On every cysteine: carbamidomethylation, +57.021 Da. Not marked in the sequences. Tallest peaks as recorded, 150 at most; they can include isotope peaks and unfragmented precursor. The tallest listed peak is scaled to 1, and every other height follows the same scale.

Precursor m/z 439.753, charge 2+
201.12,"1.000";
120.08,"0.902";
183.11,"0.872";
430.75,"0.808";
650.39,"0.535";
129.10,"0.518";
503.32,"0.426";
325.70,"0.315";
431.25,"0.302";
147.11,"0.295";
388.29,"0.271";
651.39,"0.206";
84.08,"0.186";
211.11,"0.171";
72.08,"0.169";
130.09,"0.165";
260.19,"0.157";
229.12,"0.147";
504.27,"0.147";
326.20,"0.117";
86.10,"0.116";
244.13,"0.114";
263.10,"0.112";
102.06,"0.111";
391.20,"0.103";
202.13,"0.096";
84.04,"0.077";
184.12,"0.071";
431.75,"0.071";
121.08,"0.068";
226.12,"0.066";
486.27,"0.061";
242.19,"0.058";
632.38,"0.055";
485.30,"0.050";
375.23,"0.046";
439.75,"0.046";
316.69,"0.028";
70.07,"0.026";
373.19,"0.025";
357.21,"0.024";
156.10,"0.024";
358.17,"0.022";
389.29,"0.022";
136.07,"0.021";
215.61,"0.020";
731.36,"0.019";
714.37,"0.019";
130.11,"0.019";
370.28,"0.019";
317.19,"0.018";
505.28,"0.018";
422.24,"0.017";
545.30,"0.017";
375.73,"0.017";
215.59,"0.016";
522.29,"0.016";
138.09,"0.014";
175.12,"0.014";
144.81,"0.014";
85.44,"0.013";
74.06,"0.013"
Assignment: EVFDKLK (99%)
PTMs: none; Molecular formula: C41H67N9O12; Calculated monoisotopic mass: 877.4909 Da; Bonds covered: 6 of 6; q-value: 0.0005; Neutral mass: 877.491 Da; Stretches of unproven order: none
Matched peaks: 201.12 a2+ | 120.08 immonium F | 430.75 parent-H2O++ | 650.39 y5+ | 129.10 y1-H2O+ | 503.32 y4+ | 325.70 y5++ | 431.25 parent-H2O++ M+1 | 147.11 y1+ | 388.29 y3+ | 651.39 y5+ M+1 | 84.08 immonium K-NH3 | 211.11 b2-H2O+ | 72.08 immonium V | 130.09 y1-NH3+ | 260.19 y2+ | 229.12 b2+ | 326.20 y5++ M+1 | 86.10 immonium L/I | 244.13 internal-DK | 263.10 internal-FD | 102.06 a1+ | 391.20 internal-FDK | 202.13 a2+ M+1 | 84.04 immonium E-H2O | 431.75 parent-H2O++ M+2 | 121.08 immonium F M+1 | 242.19 y2-H2O+ | 632.38 y5-H2O+ | 485.30 y4-H2O+ | 375.23 y6++ | 439.75 parent++ | 316.69 y5-H2O++ | 357.21 internal-DKL | 358.17 b3-H2O+ | 389.29 y3+ M+1 | 130.11 y1-H2O+ M+1 | 370.28 y3-H2O+ | 317.19 y5-H2O++ M+1 | 375.73 y6++ M+1

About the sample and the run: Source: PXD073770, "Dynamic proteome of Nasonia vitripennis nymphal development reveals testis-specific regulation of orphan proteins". organism=Nasonia vitripennis. Digestion: trypsin. MS/MS acquired on Q Exactive HF.